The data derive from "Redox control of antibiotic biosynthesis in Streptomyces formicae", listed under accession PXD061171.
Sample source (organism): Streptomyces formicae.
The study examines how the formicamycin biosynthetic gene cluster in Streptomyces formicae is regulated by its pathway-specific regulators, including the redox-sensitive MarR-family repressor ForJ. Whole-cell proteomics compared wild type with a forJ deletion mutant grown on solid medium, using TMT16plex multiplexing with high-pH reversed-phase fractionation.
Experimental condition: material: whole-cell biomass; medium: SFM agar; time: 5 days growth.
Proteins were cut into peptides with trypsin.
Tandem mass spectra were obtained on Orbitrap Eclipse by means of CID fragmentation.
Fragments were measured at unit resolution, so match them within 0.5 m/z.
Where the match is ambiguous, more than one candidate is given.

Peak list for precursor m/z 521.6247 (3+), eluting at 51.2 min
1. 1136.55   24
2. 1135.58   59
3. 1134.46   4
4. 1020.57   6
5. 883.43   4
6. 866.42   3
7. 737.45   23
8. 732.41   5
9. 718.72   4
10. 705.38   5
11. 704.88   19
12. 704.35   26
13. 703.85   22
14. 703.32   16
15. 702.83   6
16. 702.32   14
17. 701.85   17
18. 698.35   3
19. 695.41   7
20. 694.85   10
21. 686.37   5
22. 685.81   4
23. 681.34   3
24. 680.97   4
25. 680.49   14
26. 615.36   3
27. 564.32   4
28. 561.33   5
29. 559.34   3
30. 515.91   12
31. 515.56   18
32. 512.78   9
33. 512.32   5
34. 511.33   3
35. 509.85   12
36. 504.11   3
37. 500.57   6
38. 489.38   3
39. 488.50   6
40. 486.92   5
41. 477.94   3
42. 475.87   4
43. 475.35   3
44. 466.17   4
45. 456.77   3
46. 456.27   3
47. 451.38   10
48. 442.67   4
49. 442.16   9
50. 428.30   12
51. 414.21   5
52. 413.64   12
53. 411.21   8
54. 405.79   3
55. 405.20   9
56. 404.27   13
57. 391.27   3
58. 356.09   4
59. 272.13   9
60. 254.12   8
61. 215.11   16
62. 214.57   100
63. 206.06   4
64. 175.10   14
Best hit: (+304.21)-VIYGPGEDPRR (confidence 99%)
PTMs: a TMTpro tag on the N-terminus | Calculated mass: 1561.8537 Da | Error: -0.9 ppm | Cleavages seen: 6 of 10 | Specificity: one end was not made by the enzyme
Peak assignments: y(1) = 175.10, y(3)(2+) = 214.57, y(4)(2+) = 272.13, b(1) = 404.27, y(3)-NH3 = 411.21, y(7)(2+) = 413.64, y(3) = 428.30, y(8)(2+) = 442.16, parent-H2O(3+) = 515.91, b(8)-H2O(2+) = 559.34, b(3) = 680.49, b(10)(2+) = 694.85, b(4) = 737.45, y(8)-NH3 = 866.42, y(8) = 883.43, b(7) = 1020.57, b(8) = 1135.58, b(8)+i = 1136.55